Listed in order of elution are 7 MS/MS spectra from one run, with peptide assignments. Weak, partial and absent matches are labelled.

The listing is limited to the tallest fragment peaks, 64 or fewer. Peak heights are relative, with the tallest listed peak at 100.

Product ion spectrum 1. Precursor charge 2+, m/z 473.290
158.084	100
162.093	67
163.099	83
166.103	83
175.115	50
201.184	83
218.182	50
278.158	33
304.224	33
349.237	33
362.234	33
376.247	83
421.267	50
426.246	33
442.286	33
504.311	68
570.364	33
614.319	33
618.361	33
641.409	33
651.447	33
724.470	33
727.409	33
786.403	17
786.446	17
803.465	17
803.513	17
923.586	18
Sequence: (itraq8)-AGAPLGR [25%]; or none of these [75%]
Ions assigned:
158.084	100	?
162.093	67	?
163.099	83	?
166.103	83	?
175.115	50	?
201.184	83	?
218.182	50	?
278.158	33	?
304.224	33	?
349.237	33	?
362.234	33	?
376.247	83	b(1)
421.267	50	?
426.246	33	?
442.286	33	y(4)
504.311	68	b(3)
570.364	33	?
614.319	33	?
618.361	33	?
641.409	33	?
651.447	33	?
724.470	33	?
727.409	33	?
786.403	17	?
786.446	17	?
803.465	17	?
803.513	17	?
923.586	18	?

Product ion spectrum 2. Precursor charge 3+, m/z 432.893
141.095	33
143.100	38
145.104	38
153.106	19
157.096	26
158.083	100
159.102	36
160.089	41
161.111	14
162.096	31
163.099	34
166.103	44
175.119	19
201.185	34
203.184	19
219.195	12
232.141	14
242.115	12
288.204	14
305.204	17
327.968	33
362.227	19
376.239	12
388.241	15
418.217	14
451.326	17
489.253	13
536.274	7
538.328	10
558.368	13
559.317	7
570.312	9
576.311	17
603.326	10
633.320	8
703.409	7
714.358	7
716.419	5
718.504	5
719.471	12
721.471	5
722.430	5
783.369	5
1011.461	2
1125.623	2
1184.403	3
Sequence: unassigned

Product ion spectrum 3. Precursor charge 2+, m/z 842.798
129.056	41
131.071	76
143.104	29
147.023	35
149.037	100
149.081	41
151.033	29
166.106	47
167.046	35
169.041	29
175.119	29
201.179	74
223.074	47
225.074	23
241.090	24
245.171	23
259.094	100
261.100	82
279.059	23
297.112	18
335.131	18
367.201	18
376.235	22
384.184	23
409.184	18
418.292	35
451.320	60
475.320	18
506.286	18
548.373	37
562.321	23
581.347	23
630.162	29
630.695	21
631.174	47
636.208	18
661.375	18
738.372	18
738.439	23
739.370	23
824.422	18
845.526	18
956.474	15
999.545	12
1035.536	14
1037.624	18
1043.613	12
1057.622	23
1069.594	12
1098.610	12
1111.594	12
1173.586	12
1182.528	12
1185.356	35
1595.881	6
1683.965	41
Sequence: unknown

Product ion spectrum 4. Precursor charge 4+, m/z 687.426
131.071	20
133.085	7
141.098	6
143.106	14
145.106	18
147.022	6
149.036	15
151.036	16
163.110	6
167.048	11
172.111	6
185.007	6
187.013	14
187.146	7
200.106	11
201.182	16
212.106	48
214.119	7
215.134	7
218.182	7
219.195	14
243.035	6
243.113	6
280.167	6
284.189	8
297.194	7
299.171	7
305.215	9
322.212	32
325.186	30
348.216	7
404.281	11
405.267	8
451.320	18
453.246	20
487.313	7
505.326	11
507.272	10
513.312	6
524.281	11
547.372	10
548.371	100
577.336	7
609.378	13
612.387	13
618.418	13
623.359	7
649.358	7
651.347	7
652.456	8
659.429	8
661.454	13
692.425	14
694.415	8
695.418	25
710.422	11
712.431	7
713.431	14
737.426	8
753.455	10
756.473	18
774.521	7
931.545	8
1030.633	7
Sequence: no reliable match

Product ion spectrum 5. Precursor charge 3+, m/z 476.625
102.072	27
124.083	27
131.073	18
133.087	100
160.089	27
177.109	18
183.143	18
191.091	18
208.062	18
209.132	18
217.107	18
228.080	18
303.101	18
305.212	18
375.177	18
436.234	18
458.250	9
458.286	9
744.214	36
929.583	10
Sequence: unassigned

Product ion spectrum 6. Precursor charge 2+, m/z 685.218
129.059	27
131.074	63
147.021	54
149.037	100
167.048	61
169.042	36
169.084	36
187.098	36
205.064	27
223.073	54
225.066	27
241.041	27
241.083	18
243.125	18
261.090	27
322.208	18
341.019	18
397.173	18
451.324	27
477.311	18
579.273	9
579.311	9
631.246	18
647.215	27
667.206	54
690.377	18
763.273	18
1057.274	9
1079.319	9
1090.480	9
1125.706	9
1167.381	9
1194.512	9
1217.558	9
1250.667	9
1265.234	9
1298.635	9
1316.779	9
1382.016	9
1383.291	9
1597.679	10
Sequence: unknown

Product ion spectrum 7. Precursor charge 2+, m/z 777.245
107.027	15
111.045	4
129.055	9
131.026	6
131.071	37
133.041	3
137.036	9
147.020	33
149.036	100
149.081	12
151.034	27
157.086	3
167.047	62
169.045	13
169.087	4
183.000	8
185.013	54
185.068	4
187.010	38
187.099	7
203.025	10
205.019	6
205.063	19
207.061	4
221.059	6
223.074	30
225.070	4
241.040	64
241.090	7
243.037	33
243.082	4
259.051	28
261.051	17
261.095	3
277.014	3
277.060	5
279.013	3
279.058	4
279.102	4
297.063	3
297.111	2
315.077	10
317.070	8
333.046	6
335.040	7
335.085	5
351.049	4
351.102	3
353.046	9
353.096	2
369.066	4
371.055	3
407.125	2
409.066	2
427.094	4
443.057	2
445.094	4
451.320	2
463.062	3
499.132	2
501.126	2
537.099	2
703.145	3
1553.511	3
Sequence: unassigned

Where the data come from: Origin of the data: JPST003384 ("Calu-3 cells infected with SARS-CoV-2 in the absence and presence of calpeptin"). The sample comes from Homo sapiens. Sample conditions: strain: Calu-3; material: cells. Protease for the digest: trypsin. Acquisition was done on TripleTOF 5600.